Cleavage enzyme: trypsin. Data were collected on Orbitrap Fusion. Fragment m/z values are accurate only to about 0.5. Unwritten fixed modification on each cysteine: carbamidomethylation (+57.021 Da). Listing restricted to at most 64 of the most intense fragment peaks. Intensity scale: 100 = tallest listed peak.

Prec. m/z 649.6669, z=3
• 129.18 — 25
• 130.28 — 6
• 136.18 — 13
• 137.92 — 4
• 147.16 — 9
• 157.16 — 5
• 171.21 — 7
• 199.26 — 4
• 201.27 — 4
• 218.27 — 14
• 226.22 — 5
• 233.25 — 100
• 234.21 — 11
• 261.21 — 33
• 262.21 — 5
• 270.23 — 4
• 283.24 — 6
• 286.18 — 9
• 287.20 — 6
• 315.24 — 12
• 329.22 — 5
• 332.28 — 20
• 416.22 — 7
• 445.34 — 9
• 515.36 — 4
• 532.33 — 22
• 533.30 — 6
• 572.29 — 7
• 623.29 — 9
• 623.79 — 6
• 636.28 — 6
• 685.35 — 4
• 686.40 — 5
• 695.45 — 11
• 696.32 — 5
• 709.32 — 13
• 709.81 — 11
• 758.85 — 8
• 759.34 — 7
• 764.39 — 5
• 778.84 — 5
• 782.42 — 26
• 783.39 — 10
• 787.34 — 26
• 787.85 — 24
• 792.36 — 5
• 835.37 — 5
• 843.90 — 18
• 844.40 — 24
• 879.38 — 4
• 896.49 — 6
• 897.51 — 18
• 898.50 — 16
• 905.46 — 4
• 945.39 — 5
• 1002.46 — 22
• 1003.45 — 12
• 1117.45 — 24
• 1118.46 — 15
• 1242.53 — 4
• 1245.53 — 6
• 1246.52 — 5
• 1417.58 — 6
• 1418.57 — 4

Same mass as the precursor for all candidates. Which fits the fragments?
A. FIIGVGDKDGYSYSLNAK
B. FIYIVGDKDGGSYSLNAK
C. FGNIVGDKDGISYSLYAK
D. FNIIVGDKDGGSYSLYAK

Option A, FIIGVGDKDGYSYSLNAK. Count the b and y ions that match: 19 for A, 11 for B, 7 for C and 9 for D.

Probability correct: 0.99
Fragment annotation: y1-H2O at 129.18, imm Y at 136.18, y1 at 147.16, y2 at 218.27, a2 at 233.25, b2 at 261.21, y3-NH3 at 315.24, y3 at 332.28, y4 at 445.34, y5-NH3 at 515.36, y5 at 532.33, y5 isotope at 533.30, y11++ at 623.29, y6 at 695.45, y6 isotope at 696.32, y13++ at 709.32, y14++ at 758.85, y7-H2O at 764.39, y7 at 782.42, y7 isotope at 783.39, y15++ at 787.34, y16++ at 844.40, y9 or b10 at 1002.46, y10 at 1117.45, y10 isotope at 1118.46, y11 at 1245.53, y11 isotope at 1246.52, y13 at 1417.58, y13 isotope at 1418.57